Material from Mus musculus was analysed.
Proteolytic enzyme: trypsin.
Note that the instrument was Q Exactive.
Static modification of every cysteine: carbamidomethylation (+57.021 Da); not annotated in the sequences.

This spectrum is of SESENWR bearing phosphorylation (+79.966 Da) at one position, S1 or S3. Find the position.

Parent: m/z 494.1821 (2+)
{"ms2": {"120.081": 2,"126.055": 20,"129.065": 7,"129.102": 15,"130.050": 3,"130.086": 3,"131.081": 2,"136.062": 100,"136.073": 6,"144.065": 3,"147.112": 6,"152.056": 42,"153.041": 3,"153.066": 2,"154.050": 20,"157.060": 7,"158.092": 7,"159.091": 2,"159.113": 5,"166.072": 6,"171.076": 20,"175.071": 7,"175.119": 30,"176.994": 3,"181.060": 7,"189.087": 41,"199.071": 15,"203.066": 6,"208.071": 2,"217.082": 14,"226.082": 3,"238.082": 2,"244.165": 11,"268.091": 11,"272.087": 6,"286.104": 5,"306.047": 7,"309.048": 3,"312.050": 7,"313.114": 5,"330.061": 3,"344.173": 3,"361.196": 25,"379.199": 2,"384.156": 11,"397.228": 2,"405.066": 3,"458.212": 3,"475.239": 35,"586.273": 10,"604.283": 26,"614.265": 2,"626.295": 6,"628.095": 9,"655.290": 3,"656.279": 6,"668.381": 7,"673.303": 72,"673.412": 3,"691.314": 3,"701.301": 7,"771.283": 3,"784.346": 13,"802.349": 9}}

The signal assigned to b2 at 217.082 and y5 at 771.283 is compatible with S3 and not with S1. The site turns out to be S3: SES(ph)ENWR.

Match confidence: very high
Ion assignments:
- y1-17, 158.09
- imm(W), 159.09
- y1, 175.12
- a2, 189.09
- b2-18, 199.07
- b2, 217.08
- b3-98, 286.10
- y2-17, 344.17
- y2, 361.20
- y3-17, 458.21
- y3, 475.24
- y4-18, 586.27
- y4, 604.28
- y5-98, 673.30
- y5, 771.28
- y6-98, 802.35